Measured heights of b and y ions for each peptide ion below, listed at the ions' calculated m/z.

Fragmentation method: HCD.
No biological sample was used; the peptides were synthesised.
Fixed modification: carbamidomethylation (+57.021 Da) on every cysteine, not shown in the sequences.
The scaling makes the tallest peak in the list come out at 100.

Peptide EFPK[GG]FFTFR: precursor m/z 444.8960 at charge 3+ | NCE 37
175.1190  47 (y1+), 277.1183  5 (b2+), 322.1874  34 (y2+), 423.2350  100 (y3+), 480.2585  2 (y6++)
528.7849  12 (y7++), 570.3035  84 (y4+), 717.3719  80 (y5+), 959.5098  23 (y6+)

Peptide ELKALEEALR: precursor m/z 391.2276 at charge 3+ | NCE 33
175.1190  86 (y1+), 180.1237  4 (y3++), 243.1339  2 (b2+), 288.2030  53 (y2+), 359.2401  100 (y3+)
371.2289  1 (b3+), 442.2660  11 (b4+), 488.2827  93 (y4+), 555.3501  2 (b5+), 617.3253  27 (y5+)
730.4094  5 (y6+), 801.4465  11 (y7+)

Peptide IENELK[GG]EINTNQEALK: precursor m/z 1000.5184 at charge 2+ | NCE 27
243.1339  13 (b2+), 260.1969  12 (y2+), 331.2340  14 (y3+), 357.1768  22 (b3+), 486.2195  35 (b4+)
599.3035  25 (b5+), 702.3781  18 (y6+), 757.9123  13 (y12++), 803.4258  21 (y7+), 841.4414  23 (b6+)
879.4550  32 (y14++), 917.4687  76 (y8+), 943.9763  35 (y15++), 970.4840  14 (b7+), 1030.5527  49 (y9+)
1083.5681  13 (b8+), 1159.5953  100 (y10+), 1401.7333  64 (y11+), 1514.8173  16 (y12+)

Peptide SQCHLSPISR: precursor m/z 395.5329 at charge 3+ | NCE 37
175.1190  46 (y1+), 216.0979  16 (b2+), 236.6475  15 (y4++), 262.1510  46 (y2+), 280.1635  6 (y5++)
375.2350  41 (y3+), 376.1285  7 (b3+), 405.2350  8 (y7++), 472.2878  100 (y4+), 513.1874  9 (b4+)
559.3198  81 (y5+), 626.2715  2 (b5+), 672.4039  56 (y6+), 809.4628  7 (y7+)

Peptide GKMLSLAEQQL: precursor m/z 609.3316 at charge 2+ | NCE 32
132.1019  51 (y1+), 186.1237  72 (b2+), 260.1605  74 (y2+), 317.1642  38 (b3+), 351.2044  29 (b7++)
388.2191  23 (y3+), 415.7257  13 (b8++), 430.2483  100 (b4+), 479.7549  14 (b9++), 517.2803  51 (b5+)
543.7842  10 (b10++), 630.3643  84 (b6+), 701.4014  95 (b7+), 788.4149  8 (y7+), 830.4440  81 (b8+)
958.5026  77 (b9+), 1086.5612  22 (b10+)

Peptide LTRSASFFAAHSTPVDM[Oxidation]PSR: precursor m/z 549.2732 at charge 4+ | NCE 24
175.1190  5 (y1+), 180.1055  11 (y3++), 215.1390  9 (b2+), 253.6232  11 (y4++), 262.1510  2 (y2+)
308.6743  2 (b6++), 311.1367  23 (y5++), 359.2037  88 (y3+), 382.2085  4 (b7++), 409.1973  9 (y7++)
455.7427  3 (b8++), 459.9019  5 (b13+++), 492.2528  3 (b14+++), 506.2391  19 (y4+), 525.2756  2 (b15+++)
563.6179  2 (b16+++), 571.7666  3 (y10++), 595.3093  5 (b11++), 607.2852  1 (y11++), 612.6297  3 (b17+++)
616.3413  7 (b6+), 621.2661  58 (y5+), 638.8253  7 (b12++), 642.8037  9 (y12++), 660.6512  2 (y18+++)
689.3491  100 (b13++), 694.3338  5 (y19+++), 716.3379  12 (y13++), 720.3345  4 (y6+), 737.8755  4 (b14++)
763.4097  14 (b7+), 787.4097  47 (b15++), 789.8721  3 (y14++), 817.3873  4 (y7+), 844.9232  46 (b16++)
910.4781  3 (b8+), 918.4349  5 (y8+), 1005.4670  2 (y9+), 1052.5524  2 (b10+)

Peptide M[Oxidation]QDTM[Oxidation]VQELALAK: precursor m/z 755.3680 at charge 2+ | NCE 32
147.1128  47 (y1+), 218.1499  100 (y2+), 276.1013  84 (b2+), 331.2340  69 (y3+), 391.1282  55 (b3+)
402.2711  76 (y4+), 492.1759  21 (b4+), 509.7837  2 (y9++), 515.3552  49 (y5+), 560.3076  2 (y10++)
639.2113  18 (b5+), 644.3978  56 (y6+), 738.2797  15 (b6+), 772.4564  83 (y7+), 866.3383  7 (b7+)
871.5247  81 (y8+), 995.3809  24 (b8+), 1018.5601  29 (y9+), 1108.4650  3 (b9+), 1119.6078  47 (y10+)
1179.5021  8 (b10+), 1234.6348  61 (y11+), 1362.6934  5 (y12+)

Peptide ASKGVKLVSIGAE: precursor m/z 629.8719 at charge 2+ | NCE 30
148.0604  100 (y1+), 159.0764  6 (b2+), 219.0975  44 (y2+), 276.1190  39 (y3+), 287.1714  6 (b3+)
344.1928  7 (b4+), 389.2031  16 (y4+), 392.2580  2 (b8++), 435.7740  4 (b9++), 443.2613  27 (b5+)
476.2351  16 (y5+), 492.3160  8 (b10++), 520.8268  14 (b11++), 550.8373  19 (y11++), 556.3453  24 (b12++)
571.3562  8 (b6+), 575.3035  5 (y6+), 594.3533  7 (y12++), 684.4403  12 (b7+), 688.3876  3 (y7+)
783.5087  33 (b8+), 816.4825  12 (y8+), 870.5407  22 (b9+), 915.5510  3 (y9+), 972.5724  22 (y10+)
983.6248  32 (b10+), 1040.6462  21 (b11+), 1100.6674  3 (y11+), 1111.6833  13 (b12+)

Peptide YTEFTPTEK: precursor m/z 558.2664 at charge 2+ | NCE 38
147.1128  28 (y1+), 265.1183  8 (b2+), 276.1554  17 (y2+), 377.2031  15 (y3+), 394.1609  2 (b3+)
474.2558  100 (y4+), 575.3035  20 (y5+), 722.3719  16 (y6+), 851.4146  15 (y7+), 952.4622  10 (y8+)